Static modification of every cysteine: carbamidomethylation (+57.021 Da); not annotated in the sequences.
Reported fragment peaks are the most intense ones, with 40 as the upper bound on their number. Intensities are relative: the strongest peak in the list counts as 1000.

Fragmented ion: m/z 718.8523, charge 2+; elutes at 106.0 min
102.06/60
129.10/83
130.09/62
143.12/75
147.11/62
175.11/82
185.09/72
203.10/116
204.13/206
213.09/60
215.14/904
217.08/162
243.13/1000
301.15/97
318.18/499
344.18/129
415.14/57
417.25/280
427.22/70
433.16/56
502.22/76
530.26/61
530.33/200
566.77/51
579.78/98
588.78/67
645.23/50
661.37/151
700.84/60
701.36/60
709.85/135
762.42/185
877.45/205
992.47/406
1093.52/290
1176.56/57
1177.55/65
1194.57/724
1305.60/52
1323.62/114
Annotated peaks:
y(1): 147.11
y(2): 204.13
y(3): 318.18
y(4): 417.25
y(5): 530.33
y(6): 661.37
y(7): 762.42
y(8): 877.45
y(9): 992.47
y(10): 1093.52
y(11): 1194.57
y(12): 1323.62
b(2): 243.13
b(3): 344.18
y(1)-H2O: 129.10
y(1)-NH3: 130.09
y(3)-NH3: 301.15
y(11)-H2O: 1176.56
y(11)-NH3: 1177.55
y(11)-H2O^2+: 588.78
y(12)-H2O: 1305.60
b(4)-H2O: 427.22
a(2): 215.14
precursor-H2O^2+: 709.85
int TT-CO: 175.11
int TT-H2O: 185.09
int TT: 203.10
int TD: 217.08
int TTDD: 433.16
immonium E: 102.06
First choice: IETTDDTMLVNGK
Probability correct: 99%
Other contenders: none
Modifications: none; Monoisotopic mass: 1435.6865 Da; Precursor mass error: +2.5 ppm; Matched intensity: 91%; Bonds covered: 12 of 12; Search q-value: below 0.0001

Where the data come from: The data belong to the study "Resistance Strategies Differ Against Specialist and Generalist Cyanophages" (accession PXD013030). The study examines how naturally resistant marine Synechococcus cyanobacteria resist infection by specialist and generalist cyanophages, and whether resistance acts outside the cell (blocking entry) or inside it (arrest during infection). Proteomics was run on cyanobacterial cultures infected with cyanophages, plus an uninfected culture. Experimental condition: organism: Synechococcus; treatment: cyanophage infection. The protease here was trypsin. MS/MS on Q Exactive, fragmentation by HCD.